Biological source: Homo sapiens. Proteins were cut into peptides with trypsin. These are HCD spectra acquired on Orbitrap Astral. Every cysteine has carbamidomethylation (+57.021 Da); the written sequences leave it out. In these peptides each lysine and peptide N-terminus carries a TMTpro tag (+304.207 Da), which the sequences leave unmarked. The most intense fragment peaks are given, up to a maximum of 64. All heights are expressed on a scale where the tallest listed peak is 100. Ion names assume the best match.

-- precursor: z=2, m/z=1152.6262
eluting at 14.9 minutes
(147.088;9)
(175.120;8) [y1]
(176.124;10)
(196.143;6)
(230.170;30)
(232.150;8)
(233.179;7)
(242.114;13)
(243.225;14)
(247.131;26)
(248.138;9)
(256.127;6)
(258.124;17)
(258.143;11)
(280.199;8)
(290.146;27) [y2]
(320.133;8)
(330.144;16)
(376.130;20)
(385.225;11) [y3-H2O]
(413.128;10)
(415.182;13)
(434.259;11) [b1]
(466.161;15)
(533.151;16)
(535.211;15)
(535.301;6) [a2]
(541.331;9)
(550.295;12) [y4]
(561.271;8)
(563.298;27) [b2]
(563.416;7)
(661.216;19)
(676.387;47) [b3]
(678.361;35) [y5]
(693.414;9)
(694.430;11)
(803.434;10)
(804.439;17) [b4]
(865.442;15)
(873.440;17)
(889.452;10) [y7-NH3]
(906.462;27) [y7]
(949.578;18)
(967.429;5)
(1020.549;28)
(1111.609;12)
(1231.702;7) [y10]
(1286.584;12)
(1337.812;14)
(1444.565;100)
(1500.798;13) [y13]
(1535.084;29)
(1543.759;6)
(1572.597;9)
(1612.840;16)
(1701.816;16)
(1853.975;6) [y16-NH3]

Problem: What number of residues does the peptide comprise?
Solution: 17 residues.

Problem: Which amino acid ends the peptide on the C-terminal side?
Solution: Arginine (R).

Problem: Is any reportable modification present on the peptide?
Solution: No, there is none to report.

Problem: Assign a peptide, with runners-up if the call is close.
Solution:
* EEIQPGDIVIIDQFIDR [99%]

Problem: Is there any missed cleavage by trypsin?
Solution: Count: 0.

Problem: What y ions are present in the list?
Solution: y1, y2, y4, y5, y7, y10 and y13.

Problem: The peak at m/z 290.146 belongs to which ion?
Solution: The signal at m/z 290.146 corresponds to y2, namely the last 2 residues (DR), charge 1+.